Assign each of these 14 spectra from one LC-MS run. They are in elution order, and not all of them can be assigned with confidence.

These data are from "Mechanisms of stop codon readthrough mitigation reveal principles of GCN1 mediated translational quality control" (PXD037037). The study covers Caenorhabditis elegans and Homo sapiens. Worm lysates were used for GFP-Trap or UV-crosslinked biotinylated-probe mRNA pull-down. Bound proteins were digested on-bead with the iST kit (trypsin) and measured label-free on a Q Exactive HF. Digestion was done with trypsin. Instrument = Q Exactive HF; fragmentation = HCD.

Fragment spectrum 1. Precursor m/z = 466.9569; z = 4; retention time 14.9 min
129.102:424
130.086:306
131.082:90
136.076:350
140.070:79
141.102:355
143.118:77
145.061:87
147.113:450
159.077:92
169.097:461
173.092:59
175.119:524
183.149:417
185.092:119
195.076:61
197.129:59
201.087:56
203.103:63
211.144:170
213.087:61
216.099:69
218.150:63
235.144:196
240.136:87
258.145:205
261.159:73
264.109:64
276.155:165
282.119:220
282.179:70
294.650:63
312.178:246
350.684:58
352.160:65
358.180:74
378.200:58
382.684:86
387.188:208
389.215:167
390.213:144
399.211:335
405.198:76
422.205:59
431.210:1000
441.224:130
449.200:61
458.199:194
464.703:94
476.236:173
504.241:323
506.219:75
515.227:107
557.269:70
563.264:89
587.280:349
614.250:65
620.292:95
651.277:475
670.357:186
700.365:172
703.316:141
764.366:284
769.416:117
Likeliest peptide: SGHISR(+0.98)EC(+57.02)TESGSAEEK - 30% / SGHISREC(+57.02)TESGSAEEK picked at isotope +1 - 15%
A deamidated peptide is hard to tell from a heavier isotope of the unmodified one.
What each peak is for the first candidate:
y1-H2O 129.102
y1-NH3 130.086
b2 145.061
y1 147.113
y3++ 203.103
internal GSA 216.099
y2-H2O 258.145
b3-H2O 264.109
y2 276.155
b3 282.119
y3-H2O 387.188
y3 405.198
b8++ 464.703
y4 476.236
b9-H2O++ 506.219
b9++ 515.227
y5 563.264
b11-H2O++ 614.250
y6 620.292

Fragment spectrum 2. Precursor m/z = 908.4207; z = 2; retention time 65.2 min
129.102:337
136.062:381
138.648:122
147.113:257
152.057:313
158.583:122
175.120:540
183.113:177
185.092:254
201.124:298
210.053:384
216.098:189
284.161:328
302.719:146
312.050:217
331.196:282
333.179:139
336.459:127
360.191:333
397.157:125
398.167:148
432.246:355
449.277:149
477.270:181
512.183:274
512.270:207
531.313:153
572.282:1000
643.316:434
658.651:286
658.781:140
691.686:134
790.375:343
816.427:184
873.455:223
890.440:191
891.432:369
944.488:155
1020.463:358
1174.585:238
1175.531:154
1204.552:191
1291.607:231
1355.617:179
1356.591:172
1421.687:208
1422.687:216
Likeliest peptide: LSASTSTM(+15.99)ETFAPNGER picked at isotope +1 - 90%
Formula: C74H119N21O30S
Matched intensity: 32%
Order taken from the database: L1-S2, A3-M8, P13-E16
What each peak is:
y1 175.120
b2-H2O 183.113
b2 201.124
internal PNGE 398.167
y5 572.282
y6 643.316
y7 790.375
y8 891.432
y9 1020.463
y11-CH4SO 1204.552

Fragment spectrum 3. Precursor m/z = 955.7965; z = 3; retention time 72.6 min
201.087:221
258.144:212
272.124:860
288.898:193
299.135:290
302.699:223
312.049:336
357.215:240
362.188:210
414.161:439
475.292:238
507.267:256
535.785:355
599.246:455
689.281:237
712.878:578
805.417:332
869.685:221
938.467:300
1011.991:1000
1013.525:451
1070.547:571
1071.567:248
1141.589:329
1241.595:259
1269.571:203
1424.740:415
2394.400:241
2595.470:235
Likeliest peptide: VGDIGDQGTP(+15.99)GQDGQP(+15.99)GLAGPP(+15.99)GRDGLTGK - 35%
What each peak is:
b3 272.124
internal P(+15.99)GQ 299.135
internal P(+15.99)GQD 414.161
y5 475.292
y10++ 507.267
y11++ 535.785
y15++ 712.878
y17++ 805.417
y21++ 1011.991
y10 1013.525
y11 1070.547
y12 1141.589
y15 1424.740

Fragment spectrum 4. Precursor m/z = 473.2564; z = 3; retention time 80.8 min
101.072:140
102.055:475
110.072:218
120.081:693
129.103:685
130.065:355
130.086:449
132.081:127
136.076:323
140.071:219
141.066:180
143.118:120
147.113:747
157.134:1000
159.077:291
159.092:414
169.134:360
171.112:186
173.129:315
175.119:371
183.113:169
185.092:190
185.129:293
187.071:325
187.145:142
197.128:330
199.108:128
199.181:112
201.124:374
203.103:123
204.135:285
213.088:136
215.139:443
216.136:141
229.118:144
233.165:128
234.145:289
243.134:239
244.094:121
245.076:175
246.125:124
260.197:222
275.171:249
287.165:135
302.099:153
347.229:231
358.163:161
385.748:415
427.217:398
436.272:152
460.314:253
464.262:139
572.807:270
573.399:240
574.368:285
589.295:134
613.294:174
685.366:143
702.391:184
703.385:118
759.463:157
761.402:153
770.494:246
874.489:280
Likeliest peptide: ETEWTPVTKLGR picked at isotope +1 - 65%
What each peak is:
a1 102.055
Imm-W 159.092
y1 175.119
a2 203.103
b2-H2O 213.088
y7++ 385.748
y8++ 436.272
y5 574.368
y7 770.494

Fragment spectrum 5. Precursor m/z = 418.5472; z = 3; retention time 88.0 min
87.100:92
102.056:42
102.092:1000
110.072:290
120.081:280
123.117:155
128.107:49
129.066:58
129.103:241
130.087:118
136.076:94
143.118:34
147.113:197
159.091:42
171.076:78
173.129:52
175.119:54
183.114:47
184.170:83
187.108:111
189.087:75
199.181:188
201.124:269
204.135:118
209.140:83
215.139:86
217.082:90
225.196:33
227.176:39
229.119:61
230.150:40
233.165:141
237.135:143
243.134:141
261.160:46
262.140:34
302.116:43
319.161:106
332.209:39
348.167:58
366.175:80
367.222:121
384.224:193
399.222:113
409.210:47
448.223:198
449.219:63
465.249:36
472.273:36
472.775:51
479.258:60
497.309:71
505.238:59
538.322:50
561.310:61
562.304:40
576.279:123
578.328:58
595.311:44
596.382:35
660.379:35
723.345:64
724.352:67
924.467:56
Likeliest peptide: TDLSEIK(+58.01)FDK - 40%
What each peak is:
Imm-E 102.056
Imm-F 120.081
y1-H2O 129.103
y1-NH3 130.087
y1 147.113
a2 189.087
b2 217.082
y2 262.140
y3 409.210
y4 595.311
y7 924.467

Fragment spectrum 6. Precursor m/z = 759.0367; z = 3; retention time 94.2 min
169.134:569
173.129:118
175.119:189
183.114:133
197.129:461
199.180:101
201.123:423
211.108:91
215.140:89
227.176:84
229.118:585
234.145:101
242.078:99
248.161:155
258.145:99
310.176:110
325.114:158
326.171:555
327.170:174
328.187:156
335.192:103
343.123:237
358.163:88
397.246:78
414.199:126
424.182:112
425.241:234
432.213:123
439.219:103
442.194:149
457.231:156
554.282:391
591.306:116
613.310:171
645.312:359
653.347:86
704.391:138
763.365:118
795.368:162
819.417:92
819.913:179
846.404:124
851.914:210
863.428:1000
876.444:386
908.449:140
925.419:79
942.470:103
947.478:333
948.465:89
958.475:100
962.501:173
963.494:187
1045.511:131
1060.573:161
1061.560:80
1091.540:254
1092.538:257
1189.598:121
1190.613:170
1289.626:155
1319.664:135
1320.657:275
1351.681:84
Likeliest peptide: N(+0.98)GSTVILANDPDADRIQM(+15.99)AEK - 45% / N(+0.98)GSTVILANDP(+15.99)DADRIQMAEK - 15%
The fragments leave the site open.
What each peak is for the first candidate:
b3-H2O 242.078
y2-H2O 258.145
b4-H2O 343.123
b5-H2O 442.194
y11++ 645.312
y14-CH4SO++ 763.365
y14++ 795.368
y15-CH4SO++ 819.913
y15++ 851.914
y16++ 908.449
y11 1289.626

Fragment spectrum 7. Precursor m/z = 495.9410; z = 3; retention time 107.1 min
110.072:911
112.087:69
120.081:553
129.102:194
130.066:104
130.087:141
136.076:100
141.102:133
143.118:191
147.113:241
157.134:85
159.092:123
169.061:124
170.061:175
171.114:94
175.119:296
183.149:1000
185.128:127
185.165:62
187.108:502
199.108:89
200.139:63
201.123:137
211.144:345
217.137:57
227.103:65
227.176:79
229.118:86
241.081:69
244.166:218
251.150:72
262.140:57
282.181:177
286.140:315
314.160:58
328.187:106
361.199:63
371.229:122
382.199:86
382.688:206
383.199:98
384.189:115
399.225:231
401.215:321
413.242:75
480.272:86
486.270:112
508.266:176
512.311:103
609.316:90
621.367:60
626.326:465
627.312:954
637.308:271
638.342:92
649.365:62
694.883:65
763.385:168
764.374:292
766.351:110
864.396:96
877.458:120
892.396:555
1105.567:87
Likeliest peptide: PLAVDLLHPEPQ(+0.98)R - 98%
Formula: C67H108N18O20
Matched intensity: 54%
Order taken from the database: D5-L6, P9-E10, P11-Q12
What each peak is:
Imm-H 110.072
Imm-R-NH3 112.087
internal AV-CO 143.118
internal LA-CO 157.134
internal AV 171.114
y1 175.119
a2 183.149
internal LA 185.128
internal PE-CO 199.108
internal DL-CO 201.123
b2 211.144
internal PE 227.103
internal LL 227.176
internal DL 229.118
internal LH 251.150
b3 282.181
internal AVD 286.140
y5++ 314.160
internal VDL 328.187
y6++ 382.688
y3-NH3 384.189
internal LAVD 399.225
y3 401.215
y5 627.312
y11++ 638.342
y12++ 694.883
y6 764.374
y7 877.458
y9 1105.567

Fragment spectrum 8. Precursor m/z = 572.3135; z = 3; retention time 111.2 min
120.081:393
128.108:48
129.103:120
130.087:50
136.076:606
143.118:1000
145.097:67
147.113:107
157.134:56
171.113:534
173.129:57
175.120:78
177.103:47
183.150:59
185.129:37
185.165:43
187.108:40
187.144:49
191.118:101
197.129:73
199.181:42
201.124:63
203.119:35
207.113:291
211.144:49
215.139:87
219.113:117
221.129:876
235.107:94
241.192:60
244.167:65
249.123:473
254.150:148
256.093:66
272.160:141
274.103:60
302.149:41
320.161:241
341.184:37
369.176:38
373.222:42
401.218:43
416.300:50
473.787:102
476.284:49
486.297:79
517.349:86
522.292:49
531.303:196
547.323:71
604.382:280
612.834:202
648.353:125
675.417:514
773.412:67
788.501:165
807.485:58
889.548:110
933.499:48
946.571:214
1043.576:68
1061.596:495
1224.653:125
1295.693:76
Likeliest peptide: AVTFAYN(+0.98)GTIASTLRK picked at isotope +1 - 90%
Formula: C77H124N20O24
Matched intensity: 89%
Order taken from the database: A1-V2, L14-R15
What each peak is:
Imm-F 120.081
y1-H2O 129.103
y1-NH3 130.087
Imm-Y 136.076
a2 143.118
y1 147.113
internal IA-CO 157.134
b2 171.113
internal VT-CO 173.129
internal IA 185.129
internal TI-CO 187.144
internal FA-CO 191.118
internal TI-H2O 197.129
internal VT 201.124
internal AY-CO 207.113
internal TI 215.139
internal FA 219.113
internal TF-CO 221.129
internal AY 235.107
a3 244.167
internal TF 249.123
b3-H2O 254.150
internal N(+0.98)GT-H2O 256.093
b3 272.160
internal N(+0.98)GT 274.103
internal TFA-H2O 302.149
internal TFA 320.161
b4-H2O 401.218
y3 416.300
y9++ 473.787
y4 517.349
y10-H2O++ 522.292
y10++ 531.303
y5 604.382
y11++ 612.834
y12++ 648.353
y6 675.417
y7 788.501
y8 889.548
y9 946.571
y10 1061.596
y11 1224.653
y12 1295.693

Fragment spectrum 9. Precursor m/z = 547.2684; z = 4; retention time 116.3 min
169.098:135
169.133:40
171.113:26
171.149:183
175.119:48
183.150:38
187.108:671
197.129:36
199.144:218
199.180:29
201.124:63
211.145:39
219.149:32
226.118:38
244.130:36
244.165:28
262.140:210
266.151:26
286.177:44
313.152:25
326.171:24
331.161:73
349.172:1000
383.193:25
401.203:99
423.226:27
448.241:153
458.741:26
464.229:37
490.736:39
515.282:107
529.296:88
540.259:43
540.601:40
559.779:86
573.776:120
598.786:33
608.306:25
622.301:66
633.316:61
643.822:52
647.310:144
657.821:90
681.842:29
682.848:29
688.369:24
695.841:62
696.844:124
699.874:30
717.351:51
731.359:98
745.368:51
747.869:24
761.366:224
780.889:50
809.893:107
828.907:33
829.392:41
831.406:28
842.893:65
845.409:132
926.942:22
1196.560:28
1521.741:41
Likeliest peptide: APPVEHFDRQHFVEYFPA - 99%
Formula: C104H140N26O27
Matched intensity: 22%
Order taken from the database: A1-P2, V4-H11, P17-A18
What each peak is:
b2 169.098
y2 187.108
b3 266.151
internal PVE 326.171
internal PPVE 423.226
b11++ 657.821
b12++ 731.359
b13++ 780.889
b14++ 845.409
b15++ 926.942

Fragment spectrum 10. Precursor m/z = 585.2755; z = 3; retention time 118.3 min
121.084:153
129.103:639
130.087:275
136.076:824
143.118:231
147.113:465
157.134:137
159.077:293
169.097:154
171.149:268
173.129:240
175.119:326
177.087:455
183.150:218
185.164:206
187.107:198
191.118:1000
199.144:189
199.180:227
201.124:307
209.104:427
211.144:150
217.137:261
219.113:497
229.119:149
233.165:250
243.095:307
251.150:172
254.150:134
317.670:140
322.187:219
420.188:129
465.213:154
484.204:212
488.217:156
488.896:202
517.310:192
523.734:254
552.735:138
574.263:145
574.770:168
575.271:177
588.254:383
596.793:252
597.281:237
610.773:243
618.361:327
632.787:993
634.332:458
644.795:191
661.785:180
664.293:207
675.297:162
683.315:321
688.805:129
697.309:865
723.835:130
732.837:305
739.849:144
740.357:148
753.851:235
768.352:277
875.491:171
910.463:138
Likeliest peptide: unidentified

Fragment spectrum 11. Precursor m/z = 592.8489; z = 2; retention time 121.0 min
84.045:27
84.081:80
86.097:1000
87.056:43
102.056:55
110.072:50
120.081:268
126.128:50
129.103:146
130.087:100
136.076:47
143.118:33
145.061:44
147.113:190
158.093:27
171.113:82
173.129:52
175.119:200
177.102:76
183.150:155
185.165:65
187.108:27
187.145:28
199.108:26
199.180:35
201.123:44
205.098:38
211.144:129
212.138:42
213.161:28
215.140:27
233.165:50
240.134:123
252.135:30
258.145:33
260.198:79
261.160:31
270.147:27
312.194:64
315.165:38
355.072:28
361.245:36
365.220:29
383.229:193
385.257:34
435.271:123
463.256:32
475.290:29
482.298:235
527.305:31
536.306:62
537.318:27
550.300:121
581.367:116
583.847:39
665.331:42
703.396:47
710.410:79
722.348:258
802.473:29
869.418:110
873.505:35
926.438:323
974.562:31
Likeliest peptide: TLPAP(+15.99)TNLTLK - 70%
What each peak is:
Imm-K-NH3 84.081
Imm-L/I 86.097
Imm-N 87.056
y1-H2O 129.103
y1-NH3 130.087
y1 147.113
a2 187.145
b2 215.140
y2 260.198
b3 312.194
y3 361.245
b4-H2O 365.220
b4 383.229
parent-H2O++ 583.847
y7 802.473
y8 873.505

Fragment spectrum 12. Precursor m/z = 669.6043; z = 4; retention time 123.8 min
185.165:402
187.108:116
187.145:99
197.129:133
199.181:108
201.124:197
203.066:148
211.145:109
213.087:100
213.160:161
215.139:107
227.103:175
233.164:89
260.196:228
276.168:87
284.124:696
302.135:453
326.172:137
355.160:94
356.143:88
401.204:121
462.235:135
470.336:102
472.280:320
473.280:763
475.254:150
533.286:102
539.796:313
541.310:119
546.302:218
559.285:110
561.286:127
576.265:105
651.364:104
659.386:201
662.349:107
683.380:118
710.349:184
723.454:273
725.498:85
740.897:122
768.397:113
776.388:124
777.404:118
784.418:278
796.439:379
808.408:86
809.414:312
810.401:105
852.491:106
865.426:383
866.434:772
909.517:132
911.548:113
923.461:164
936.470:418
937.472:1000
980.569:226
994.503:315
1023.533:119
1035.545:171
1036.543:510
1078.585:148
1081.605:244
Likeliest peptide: LLSHGSDVNALSN(+0.98)GNLTALHLAVNSR picked at isotope +1 - 85%
Formula: C113H188N36O39
Matched intensity: 33%
Order taken from the database: L1-D7, G14-L16, V23-R26
What each peak is:
a2 199.181
internal SDV-H2O 284.124
internal SDV 302.135
b9++ 462.235
y4 475.254
y10++ 541.310
y5 546.302
y6 659.386
y13++ 683.380
b7 710.349
y14++ 740.897
y15++ 784.418
y7 796.439
b8 809.414
y8 909.517
b9 923.461
y9 980.569
b10 994.503
y10 1081.605

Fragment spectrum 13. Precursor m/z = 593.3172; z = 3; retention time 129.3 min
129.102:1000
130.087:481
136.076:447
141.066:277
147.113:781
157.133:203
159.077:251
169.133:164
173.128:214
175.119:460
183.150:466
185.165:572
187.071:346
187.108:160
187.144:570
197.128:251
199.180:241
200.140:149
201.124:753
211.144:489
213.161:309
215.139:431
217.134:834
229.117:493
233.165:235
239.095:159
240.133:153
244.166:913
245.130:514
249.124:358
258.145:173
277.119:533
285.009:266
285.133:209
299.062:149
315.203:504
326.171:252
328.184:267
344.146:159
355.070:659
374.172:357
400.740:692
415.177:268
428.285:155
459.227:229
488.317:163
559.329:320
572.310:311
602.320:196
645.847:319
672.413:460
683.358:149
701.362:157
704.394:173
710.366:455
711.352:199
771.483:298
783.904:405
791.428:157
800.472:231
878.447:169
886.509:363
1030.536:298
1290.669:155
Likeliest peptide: IPFEFIDDIRQQQK picked at isotope +1 - 99%
Formula: C81H125N21O24
Matched intensity: 31%
Order taken from the database: I1-P2, I9-Q13
What each peak is:
y1-H2O 129.102
y1-NH3 130.087
y1 147.113
a2 183.150
b2 211.144
y2-NH3 258.145
internal IDD 344.146
internal PFE 374.172
y6++ 400.740
y9++ 572.310
y10++ 645.847
y11-H2O++ 701.362
y11++ 710.366
y12++ 783.904
y6 800.472
y8 1030.536
y10 1290.669

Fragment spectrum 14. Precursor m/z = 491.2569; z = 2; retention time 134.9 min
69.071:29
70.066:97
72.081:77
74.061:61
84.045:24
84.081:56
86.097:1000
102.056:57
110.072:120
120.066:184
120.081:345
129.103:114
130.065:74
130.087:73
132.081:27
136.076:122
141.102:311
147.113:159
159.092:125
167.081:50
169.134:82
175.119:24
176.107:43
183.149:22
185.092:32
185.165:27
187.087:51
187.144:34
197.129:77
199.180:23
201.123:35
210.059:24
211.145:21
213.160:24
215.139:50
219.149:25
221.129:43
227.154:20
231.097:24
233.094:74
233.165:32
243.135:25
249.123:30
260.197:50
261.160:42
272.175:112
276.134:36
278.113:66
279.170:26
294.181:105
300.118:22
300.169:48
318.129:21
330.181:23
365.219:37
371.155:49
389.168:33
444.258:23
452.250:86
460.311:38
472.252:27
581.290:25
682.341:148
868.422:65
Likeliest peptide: IWTESAFK - 99%
Formula: C47H68N10O13
Matched intensity: 54%
Order taken from the database: none
What each peak is:
Imm-T 74.061
Imm-E-H2O 84.045
Imm-K-NH3 84.081
Imm-L/I 86.097
Imm-E 102.056
Imm-F 120.081
y1-H2O 129.103
y1-NH3 130.087
y1 147.113
Imm-W 159.092
internal TE 231.097
a2 272.175
y2 294.181
internal TES-H2O 300.118
b2 300.169
internal TES 318.129
y3 365.219
internal TESA 389.168
y4 452.250
y5 581.290
y6 682.341
y7 868.422